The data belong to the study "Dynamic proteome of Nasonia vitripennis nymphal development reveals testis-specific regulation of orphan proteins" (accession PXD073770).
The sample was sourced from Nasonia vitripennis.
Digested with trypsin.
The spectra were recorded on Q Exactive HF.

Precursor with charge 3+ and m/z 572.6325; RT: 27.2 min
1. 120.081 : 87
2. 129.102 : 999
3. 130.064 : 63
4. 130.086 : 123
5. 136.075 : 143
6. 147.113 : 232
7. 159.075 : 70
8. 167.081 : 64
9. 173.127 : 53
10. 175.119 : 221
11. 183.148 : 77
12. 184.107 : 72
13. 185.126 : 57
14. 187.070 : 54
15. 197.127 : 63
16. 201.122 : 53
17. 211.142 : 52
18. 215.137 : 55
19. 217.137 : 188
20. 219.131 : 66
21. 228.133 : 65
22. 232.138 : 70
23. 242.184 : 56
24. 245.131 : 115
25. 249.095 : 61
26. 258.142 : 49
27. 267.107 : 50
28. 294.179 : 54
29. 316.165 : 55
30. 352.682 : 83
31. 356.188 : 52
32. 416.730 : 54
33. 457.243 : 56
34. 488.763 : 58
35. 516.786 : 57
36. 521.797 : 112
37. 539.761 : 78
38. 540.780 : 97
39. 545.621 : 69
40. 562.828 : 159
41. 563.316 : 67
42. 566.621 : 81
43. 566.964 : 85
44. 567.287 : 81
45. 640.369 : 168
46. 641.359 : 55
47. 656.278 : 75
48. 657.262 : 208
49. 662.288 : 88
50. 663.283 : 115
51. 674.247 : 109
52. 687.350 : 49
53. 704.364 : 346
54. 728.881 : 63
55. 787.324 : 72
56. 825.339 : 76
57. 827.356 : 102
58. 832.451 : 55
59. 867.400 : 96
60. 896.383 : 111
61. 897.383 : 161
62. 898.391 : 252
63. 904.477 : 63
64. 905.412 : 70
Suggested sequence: QMGNKDPLKPELM(ox)AK 90%
PTMs: oxidation on M13
Elemental formula: C73H126N20O23S2
Intensity explained: 37%
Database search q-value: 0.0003
Measured neutral mass: 1714.876 Da
Residues whose order the peaks leave open: Q1-M2, G3-D6, P7-L8, P10-A14
Interpreted peaks:
147.113	y1
704.364	y6
352.682	y6 2+
832.451	y7
416.730	y7 2+
521.797	y9 2+
728.881	y13 2+
129.102	y1-H2O
130.086	y1-NH3
201.122	y2-NH3
656.278	b6-H2O
657.262	b6-NH3
867.400	b8-NH3
566.621	p-H2O 3+